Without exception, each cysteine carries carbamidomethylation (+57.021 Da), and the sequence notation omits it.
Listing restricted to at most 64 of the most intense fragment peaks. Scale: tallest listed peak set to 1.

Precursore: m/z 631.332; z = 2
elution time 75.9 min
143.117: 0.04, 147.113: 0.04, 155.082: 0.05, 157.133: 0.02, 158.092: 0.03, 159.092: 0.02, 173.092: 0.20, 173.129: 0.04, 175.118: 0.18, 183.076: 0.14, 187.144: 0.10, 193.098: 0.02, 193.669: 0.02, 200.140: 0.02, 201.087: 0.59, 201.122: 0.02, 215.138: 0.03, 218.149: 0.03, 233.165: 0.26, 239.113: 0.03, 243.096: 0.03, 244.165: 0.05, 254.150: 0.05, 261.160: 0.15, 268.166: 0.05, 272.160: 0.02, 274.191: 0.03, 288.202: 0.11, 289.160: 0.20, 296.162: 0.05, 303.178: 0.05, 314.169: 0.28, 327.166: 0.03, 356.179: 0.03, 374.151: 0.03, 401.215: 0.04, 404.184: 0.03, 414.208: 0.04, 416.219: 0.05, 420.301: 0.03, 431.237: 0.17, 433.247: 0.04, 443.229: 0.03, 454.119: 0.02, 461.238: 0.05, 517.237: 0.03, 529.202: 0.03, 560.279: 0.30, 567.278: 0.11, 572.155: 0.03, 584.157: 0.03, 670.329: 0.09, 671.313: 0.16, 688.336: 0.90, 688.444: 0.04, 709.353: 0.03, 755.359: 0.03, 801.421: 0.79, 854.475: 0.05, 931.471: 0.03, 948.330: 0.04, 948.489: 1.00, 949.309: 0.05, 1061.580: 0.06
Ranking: {"EAIFIQEQQR": 0.99}
Calculated monoisotopic mass: 1260.6463 Da
Bonds covered: 8 of 9
Residues whose order the peaks leave open: E1-A2
Assignments: 158.092 y1-NH3 | 173.092 a2 | 175.118 y1 | 183.076 b2-H2O | 201.087 b2 | 233.165 internal IF-CO | 261.160 internal IF | 296.162 b3-H2O | 303.178 y2 | 314.169 b3 | 401.215 y6^2 | 414.208 y3-NH3 | 431.237 y3 | 433.247 a4 | 443.229 b4-H2O | 461.238 b4 | 560.279 y4 | 670.329 y5-H2O | 671.313 y5-NH3 | 688.336 y5 | 801.421 y6 | 931.471 y7-NH3 | 948.489 y7 | 1061.580 y8

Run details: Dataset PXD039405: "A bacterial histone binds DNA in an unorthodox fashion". Conditions of this sample: organism: Bdellovibrio bacteriovorus; material: cells; extract: whole cell extract; method: Q Exactive, HCD, 120 min gradient. Protease: trypsin. How were the ions fragmented? By HCD.